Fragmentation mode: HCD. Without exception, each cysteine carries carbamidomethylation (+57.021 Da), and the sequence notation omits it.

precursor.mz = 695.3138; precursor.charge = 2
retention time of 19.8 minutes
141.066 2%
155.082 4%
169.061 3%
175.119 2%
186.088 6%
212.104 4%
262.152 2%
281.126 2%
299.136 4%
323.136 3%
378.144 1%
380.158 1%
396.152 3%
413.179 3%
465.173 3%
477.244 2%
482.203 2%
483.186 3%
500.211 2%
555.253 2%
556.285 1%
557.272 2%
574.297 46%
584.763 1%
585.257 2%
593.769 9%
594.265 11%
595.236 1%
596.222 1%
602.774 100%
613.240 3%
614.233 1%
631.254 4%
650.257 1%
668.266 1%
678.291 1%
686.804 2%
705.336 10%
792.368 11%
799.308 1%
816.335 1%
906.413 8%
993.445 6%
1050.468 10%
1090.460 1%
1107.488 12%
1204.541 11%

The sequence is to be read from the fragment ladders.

Precursor m/z 695.3138 at 2+ works out to 1388.613 Da neutral mass.

y series, read from the C-terminus, beginning at water plus a proton (19.018):
y1 175.119: +156.101 = R
y2 262.152: +87.033 = S
y4 477.244: +215.092 = a gap consistent with N + T, or Q + S
y5 574.297: +97.053 = P
y6 705.336: +131.039 = M
y7 792.368: +87.032 = S
y8 906.413: +114.045 = N
y9 993.445: +87.032 = S
y10 1050.468: +57.023 = G
y11 1107.488: +57.020 = G
y12 1204.541: +97.053 = P
Gap between the last y ion and the whole peptide (MH+): 185.08 = a gap consistent with A + N, or G + Q

The b series goes from the N-terminus, and its starting value is a proton (1.007):
b2 186.088: +185.081 = a gap consistent with A + N, or G + Q
b ion 816.335: +630.247 = unidentified residues

Partial sequence: [gap 185.081]PGGSNSMP[gap 215.092]SR.

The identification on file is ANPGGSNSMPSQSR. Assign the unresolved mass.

185.081: AN, 185.080 by calculation
215.092: SQ, 215.091 by calculation
Whole peptide: calculated 1388.610 Da, measured 1388.613.

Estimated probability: 0.99
Fragment assignments: {"602.77": "y12^2", "574.30": "y5", "1107.49": "y11", "1204.54": "y12", "594.27": "y12-NH3^2", "792.37": "y7", "705.34": "y6", "1050.47": "y10", "593.77": "y12-H2O^2", "906.41": "y8", "993.45": "y9", "186.09": "b2", "212.10": "int(NP)", "299.14": "int(PGGS)", "155.08": "int(PG)", "413.18": "int(PGGSN)", "323.14": "b4-NH3", "169.06": "b2-NH3", "262.15": "y2", "557.27": "y5-NH3", "477.24": "y4", "686.80": "prec-NH3^2", "175.12": "y1", "500.21": "int(PGGSNS)", "668.27": "b8-NH3", "816.34": "b9", "799.31": "b9-NH3", "380.16": "b5-NH3", "1090.46": "y11-NH3", "556.29": "y5-H2O"}